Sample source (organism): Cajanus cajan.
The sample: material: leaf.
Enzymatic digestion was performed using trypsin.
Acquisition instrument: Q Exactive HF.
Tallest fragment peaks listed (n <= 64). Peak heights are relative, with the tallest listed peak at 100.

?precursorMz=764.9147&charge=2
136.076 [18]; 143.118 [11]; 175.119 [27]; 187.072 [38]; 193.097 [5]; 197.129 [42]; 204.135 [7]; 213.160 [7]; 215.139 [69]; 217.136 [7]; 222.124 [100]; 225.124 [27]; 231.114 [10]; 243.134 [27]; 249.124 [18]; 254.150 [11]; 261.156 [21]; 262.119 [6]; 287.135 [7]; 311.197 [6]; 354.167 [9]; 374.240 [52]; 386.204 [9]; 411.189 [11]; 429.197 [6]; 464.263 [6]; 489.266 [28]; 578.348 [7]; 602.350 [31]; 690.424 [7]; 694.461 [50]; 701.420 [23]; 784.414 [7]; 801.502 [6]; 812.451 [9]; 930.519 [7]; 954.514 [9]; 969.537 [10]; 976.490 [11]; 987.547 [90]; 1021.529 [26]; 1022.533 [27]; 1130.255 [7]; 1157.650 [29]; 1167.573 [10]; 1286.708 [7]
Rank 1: ELEGIGTQVLDLGGK - 0.99
Chemical formula: C66H113N17O24; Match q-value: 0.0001; From protein: Amidohydrolase ytcJ (KK1_029244, A0A151S2J9); Species: Cajanus cajan
Fragment assignments: 204.135 (y2), 261.156 (y3), 374.240 (y4), 489.266 (y5), 602.350 (y6), 701.420 (y7), 930.519 (y9), 987.547 (y10), 1157.650 (y12), 1286.708 (y13), 243.134 (b2), 429.197 (b4), 812.451 (y8-NH3), 969.537 (y10-H2O), 225.124 (b2-H2O), 354.167 (b3-H2O), 411.189 (b4-H2O), 215.139 (a2), 187.072 (internal EG), 213.160 (internal VL), 287.135 (internal GTQ), 386.204 (internal GTQV)